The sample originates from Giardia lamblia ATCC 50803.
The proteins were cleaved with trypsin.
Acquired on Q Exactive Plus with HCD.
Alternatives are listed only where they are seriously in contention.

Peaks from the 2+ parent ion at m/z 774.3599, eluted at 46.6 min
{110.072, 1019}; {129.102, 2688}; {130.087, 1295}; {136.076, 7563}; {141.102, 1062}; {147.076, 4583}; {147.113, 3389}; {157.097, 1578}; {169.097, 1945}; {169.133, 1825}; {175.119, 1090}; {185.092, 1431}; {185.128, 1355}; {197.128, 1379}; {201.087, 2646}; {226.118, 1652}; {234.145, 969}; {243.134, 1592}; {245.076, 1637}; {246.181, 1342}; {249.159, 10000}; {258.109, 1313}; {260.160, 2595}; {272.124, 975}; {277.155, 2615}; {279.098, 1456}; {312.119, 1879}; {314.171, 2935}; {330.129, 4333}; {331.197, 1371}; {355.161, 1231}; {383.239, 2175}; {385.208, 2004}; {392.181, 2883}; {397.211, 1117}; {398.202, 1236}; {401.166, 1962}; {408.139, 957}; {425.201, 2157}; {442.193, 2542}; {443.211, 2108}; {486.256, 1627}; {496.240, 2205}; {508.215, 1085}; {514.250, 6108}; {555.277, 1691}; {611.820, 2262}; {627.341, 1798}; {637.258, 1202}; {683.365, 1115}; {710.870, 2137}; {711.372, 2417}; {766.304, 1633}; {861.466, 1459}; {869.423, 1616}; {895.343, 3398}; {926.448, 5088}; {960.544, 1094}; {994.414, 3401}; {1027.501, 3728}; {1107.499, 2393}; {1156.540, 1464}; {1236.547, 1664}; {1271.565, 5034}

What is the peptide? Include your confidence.
LYDETGGENWHVK
Confidence: confident

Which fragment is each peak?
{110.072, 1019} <immonium H>; {129.102, 2688} <y1-18>; {130.087, 1295} <y1-17>; {136.076, 7563} <immonium Y>; {141.102, 1062} <?>; {147.076, 4583} <?>; {147.113, 3389} <y1>; {157.097, 1578} <?>; {169.097, 1945} <?>; {169.133, 1825} <?>; {175.119, 1090} <?>; {185.092, 1431} <?>; {185.128, 1355} <?>; {197.128, 1379} <?>; {201.087, 2646} <?>; {226.118, 1652} <?>; {234.145, 969} <?>; {243.134, 1592} <?>; {245.076, 1637} <?>; {246.181, 1342} <y2>; {249.159, 10000} <a2>; {258.109, 1313} <?>; {260.160, 2595} <?>; {272.124, 975} <?>; {277.155, 2615} <b2>; {279.098, 1456} <?>; {312.119, 1879} <?>; {314.171, 2935} <?>; {330.129, 4333} <?>; {331.197, 1371} <?>; {355.161, 1231} <?>; {383.239, 2175} <y3>; {385.208, 2004} <?>; {392.181, 2883} <b3>; {397.211, 1117} <?>; {398.202, 1236} <?>; {401.166, 1962} <?>; {408.139, 957} <internal YDE>; {425.201, 2157} <?>; {442.193, 2542} <?>; {443.211, 2108} <?>; {486.256, 1627} <?>; {496.240, 2205} <?>; {508.215, 1085} <?>; {514.250, 6108} <y9^2+>; {555.277, 1691} <?>; {611.820, 2262} <?>; {627.341, 1798} <?>; {637.258, 1202} <?>; {683.365, 1115} <y5>; {710.870, 2137} <?>; {711.372, 2417} <?>; {766.304, 1633} <?>; {861.466, 1459} <?>; {869.423, 1616} <y7>; {895.343, 3398} <?>; {926.448, 5088} <y8>; {960.544, 1094} <?>; {994.414, 3401} <?>; {1027.501, 3728} <y9>; {1107.499, 2393} <?>; {1156.540, 1464} <y10>; {1236.547, 1664} <?>; {1271.565, 5034} <y11>
Probably mixed in: SPQELVEEESNC[+57.0215]K [z=2] - b2 (185.092), b4 (442.193), y4 (508.215), b5 (555.277), y5 (637.258), y6 (766.304), y7 (895.343), y8 (994.414), y9 (1107.499), y10 (1236.547)